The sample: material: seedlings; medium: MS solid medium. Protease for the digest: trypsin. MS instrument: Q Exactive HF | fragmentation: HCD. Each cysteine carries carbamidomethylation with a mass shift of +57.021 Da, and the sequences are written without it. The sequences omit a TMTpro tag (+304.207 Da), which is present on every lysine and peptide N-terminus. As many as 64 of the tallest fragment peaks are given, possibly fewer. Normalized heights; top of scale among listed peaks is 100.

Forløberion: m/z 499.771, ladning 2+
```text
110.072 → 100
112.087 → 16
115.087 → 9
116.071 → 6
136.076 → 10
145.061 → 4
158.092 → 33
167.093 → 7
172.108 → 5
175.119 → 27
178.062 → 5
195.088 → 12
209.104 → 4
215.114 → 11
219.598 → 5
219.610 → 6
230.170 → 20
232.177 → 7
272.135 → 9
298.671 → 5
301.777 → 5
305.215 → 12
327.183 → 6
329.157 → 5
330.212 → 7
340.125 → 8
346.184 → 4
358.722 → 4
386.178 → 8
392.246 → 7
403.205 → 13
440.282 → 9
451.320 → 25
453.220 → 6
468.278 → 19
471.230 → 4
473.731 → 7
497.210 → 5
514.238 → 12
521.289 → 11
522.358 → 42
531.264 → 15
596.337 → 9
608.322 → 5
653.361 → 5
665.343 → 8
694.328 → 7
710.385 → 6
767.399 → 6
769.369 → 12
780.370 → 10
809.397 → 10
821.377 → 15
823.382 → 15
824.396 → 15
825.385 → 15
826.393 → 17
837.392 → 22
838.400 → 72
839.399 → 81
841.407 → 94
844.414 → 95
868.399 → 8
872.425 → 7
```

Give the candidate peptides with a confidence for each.
YQGGGGR (prob. 99%)

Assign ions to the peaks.
imm. R-17 112.087
imm. Y 136.076
y1-17 158.092
y1 175.119
y2-17 215.114
y3-17 272.135
whole tag 305.215
y4-17 329.157
y4 346.184
y5-17 386.178
y5 403.205
a1 440.282
b1 468.278
y6-17 514.238
y6 531.264
b2 596.337
b3 653.361
b4 710.385
b5 767.399

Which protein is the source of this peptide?
Glycine-rich protein 3 short isoform (GRP3S, Q9ZSJ6), residues 66 to 72 (other genes whose proteins hold it: 6).